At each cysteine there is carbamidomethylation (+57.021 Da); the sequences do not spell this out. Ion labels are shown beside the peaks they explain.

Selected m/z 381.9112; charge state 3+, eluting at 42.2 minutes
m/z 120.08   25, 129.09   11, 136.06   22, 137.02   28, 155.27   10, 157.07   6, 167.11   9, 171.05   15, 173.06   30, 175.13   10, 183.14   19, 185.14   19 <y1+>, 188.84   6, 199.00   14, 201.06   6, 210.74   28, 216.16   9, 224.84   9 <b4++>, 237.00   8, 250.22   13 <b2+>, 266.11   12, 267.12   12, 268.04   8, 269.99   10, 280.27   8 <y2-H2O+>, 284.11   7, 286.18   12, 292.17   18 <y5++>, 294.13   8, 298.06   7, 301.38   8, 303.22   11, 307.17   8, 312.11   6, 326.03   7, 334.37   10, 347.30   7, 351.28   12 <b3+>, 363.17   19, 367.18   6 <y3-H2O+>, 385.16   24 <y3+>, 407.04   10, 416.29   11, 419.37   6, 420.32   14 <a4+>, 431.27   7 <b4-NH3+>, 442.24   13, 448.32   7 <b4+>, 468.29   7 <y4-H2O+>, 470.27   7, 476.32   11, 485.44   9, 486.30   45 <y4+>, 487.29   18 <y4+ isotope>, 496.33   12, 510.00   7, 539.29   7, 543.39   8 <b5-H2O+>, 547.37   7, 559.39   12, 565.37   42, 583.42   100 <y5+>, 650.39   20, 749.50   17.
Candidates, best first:
1. IK(+8)TPIPTSLR(+10) (0.99)
Mods: a heavy SILAC label on K2 and a heavy SILAC label on R10
Formula: C39[13C]12H92N8[15N]6O14
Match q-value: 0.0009
Protein match: Large ribosomal subunit protein uL14m (MRPL14, Q6P1L8)
Location: 119-128
Species: Homo sapiens
Observed mass: 1142.712 Da

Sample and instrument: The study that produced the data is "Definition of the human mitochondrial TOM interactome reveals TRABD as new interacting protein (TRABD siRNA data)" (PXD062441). organism=Homo sapiens. Protease for the digest: trypsin. Peptides were fragmented with HCD and the spectra were recorded on Orbitrap Ascend. Fragments were measured at unit resolution, so match them within 0.5 m/z.